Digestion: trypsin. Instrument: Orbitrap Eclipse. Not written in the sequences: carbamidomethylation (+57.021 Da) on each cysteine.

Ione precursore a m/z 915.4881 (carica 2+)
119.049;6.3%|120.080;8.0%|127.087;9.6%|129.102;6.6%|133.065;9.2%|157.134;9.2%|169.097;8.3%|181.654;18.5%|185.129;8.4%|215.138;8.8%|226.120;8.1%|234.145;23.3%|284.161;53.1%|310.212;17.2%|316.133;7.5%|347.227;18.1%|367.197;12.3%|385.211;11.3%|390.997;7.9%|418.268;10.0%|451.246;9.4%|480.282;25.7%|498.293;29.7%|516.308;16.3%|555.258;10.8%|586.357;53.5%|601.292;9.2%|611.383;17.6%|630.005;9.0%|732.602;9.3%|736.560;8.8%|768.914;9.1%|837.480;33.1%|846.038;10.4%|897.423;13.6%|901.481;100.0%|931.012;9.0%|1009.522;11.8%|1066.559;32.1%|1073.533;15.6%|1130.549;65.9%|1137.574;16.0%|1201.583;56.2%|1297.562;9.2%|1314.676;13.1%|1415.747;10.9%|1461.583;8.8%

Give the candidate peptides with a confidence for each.
* STLLTLAGGDPM(+15.99)APAAISK [0.99]

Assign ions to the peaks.
y1-18 = 129.10, internal LA-28 = 157.13, internal AP = 169.10, internal LA = 185.13, internal TL = 215.14, y2 = 234.15, b3-18 = 284.16, internal PM(+15.99)A = 316.13, y3 = 347.23, y4 = 418.27, y9^2+ = 451.25, b5-18 = 498.29, b5 = 516.31, internal PM(+15.99)APAA = 555.26, y6 = 586.36, y13^2+ = 601.29, b6-18 = 611.38, y9-64 = 837.48, y9 = 901.48, y12-64 = 1066.56, y11 = 1073.53, y12 = 1130.55, y13 = 1201.58, y14 = 1314.68

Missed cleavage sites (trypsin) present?
None present.

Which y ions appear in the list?
y2, y3, y4, y6, y9, y11, y12, y13 and y14.

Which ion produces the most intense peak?
The ion at m/z 901.481 is y9, corresponding to the last 9 residues (PMAPAAISK), charge 1+.

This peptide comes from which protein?
Probable acyl-CoA dehydrogenase FadE6 (fadE6, P95228), residues 644 to 662.